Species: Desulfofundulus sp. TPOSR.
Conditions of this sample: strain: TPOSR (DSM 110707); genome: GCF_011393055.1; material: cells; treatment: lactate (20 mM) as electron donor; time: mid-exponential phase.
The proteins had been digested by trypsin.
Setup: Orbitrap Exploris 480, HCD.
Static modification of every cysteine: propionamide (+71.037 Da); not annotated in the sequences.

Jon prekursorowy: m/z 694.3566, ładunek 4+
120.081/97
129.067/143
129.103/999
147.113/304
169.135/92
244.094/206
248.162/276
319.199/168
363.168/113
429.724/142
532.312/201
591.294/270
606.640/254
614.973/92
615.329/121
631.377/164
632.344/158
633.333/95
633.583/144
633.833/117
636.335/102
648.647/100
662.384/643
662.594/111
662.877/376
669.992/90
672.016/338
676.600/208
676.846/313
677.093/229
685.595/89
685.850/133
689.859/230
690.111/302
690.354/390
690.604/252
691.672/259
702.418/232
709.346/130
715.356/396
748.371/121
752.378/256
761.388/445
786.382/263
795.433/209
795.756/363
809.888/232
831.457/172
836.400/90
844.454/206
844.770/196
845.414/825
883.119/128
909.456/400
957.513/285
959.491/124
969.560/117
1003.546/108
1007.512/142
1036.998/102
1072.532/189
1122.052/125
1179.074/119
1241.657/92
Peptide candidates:
1. AGDFKIEPVKADDRNDATEAVNVATK: almost certain
Modified residues: none | Molecular formula: C118H192N34O43 | Monoisotopic mass: 2773.3883 Da | Explained intensity: 76% | Bonds covered: 21 of 25 | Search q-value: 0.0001 | Protein: Amino acid/amide ABC transporter substrate-binding protein, HAAT family (SAMN02745219_00937, A0A1M6DJ32) | Location: 74-99 | Stretches of unproven order: K5-I6, D13-D16
Assignments:
147.11: y1
248.16: y2
319.20: y3
532.31: y5
631.38: y6
702.42: y7
831.46: y8
1003.55: y10
752.38: y14^2
809.89: y15^2
845.41: y16^2
909.46: y17^2
606.64: y17^3
1007.51: y19^2
672.02: y19^3
795.43: y22^3
844.45: y23^3
633.58: y23^4
676.60: y25^4
129.07: b2
244.09: b3
632.34: b6
761.39: b7
429.72: b8^2
957.51: b9
636.34: b12^2
591.29: b16^3
614.97: b17^3
648.65: b18^3
1037.00: b19^2
691.67: b19^3
1072.53: b20^2
715.36: b20^3
1122.05: b21^2
748.37: b21^3
1179.07: b22^2
786.38: b22^3
129.10: y1-H2O
685.85: y13-H2O^2
836.40: y16-H2O^2
689.86: precursor-H2O^4
120.08: immonium F
633.83: y23^4 isotope
676.85: y25^4 isotope
677.09: y25^4 2nd isotope
690.11: precursor-H2O^4 isotope